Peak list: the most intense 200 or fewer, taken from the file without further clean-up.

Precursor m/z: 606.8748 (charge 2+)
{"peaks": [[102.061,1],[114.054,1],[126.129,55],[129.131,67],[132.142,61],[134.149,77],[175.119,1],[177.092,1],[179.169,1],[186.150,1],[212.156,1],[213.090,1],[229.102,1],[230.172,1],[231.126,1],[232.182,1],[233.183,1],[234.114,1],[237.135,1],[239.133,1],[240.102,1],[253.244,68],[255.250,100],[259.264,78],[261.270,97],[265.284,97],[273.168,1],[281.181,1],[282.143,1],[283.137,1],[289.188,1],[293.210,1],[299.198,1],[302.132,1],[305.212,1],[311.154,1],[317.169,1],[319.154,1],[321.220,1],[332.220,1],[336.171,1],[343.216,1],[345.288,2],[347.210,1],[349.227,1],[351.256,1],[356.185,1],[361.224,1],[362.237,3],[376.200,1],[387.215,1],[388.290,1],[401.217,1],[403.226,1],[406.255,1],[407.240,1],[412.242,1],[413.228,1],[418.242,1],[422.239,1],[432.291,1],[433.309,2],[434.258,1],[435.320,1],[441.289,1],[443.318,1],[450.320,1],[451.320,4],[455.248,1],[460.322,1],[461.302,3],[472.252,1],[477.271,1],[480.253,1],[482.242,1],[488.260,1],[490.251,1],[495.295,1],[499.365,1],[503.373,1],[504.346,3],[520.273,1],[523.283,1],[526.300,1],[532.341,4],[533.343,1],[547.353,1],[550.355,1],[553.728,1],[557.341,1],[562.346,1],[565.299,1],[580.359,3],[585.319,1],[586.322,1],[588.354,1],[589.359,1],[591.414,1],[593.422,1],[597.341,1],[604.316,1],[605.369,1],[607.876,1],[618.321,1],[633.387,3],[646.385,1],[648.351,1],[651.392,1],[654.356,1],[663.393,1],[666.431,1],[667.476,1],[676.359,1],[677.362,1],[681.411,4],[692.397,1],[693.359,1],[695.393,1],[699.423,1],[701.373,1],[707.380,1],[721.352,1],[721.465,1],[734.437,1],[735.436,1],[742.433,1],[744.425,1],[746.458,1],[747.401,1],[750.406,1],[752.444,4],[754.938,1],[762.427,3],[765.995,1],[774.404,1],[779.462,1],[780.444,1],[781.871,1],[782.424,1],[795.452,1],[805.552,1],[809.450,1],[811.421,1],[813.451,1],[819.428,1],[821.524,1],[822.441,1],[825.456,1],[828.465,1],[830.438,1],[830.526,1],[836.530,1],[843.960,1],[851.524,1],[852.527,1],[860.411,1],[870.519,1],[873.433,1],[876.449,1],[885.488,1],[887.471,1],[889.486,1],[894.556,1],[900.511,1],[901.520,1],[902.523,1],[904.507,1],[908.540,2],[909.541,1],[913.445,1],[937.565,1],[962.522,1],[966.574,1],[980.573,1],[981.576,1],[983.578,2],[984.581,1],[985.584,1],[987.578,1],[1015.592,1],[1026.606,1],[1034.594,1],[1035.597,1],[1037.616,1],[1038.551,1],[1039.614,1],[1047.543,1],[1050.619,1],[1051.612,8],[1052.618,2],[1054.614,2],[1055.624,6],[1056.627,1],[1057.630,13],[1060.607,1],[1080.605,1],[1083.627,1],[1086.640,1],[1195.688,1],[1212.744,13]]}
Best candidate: (+304.21)-GVAPVRGPR
Estimated confidence: 90%
Runners-up: -
Molecular formula: C47[13C]7H94N16[15N]2O13
Intensity explained: 35%
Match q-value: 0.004
Organism: Cricetulus griseus
Observed mass: 1211.735 Da
Fragment ions: 175.119 (y1), 681.411 (y6), 752.444 (y7), 851.524 (y8), 362.237 (b1), 461.302 (b2), 532.341 (b3), 433.309 (a2), 504.346 (a3), 1212.744 (p), 305.212 (tag ion), 126.129 (tag reporter), 129.131 (tag reporter), 132.142 (tag reporter), 134.149 (tag reporter), 533.343 (b3 iso1), 852.527 (y8 iso1)

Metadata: The origin of the sample is Cricetulus griseus. Conditions of this sample: run type: fraction series; strain: CHO-K1 GS; material: cells; extract: tryptic peptides, high pH reversed-phase fraction; fraction: fraction 3. The peptides come from proteins digested with trypsin. Which instrument? timsTOF Pro.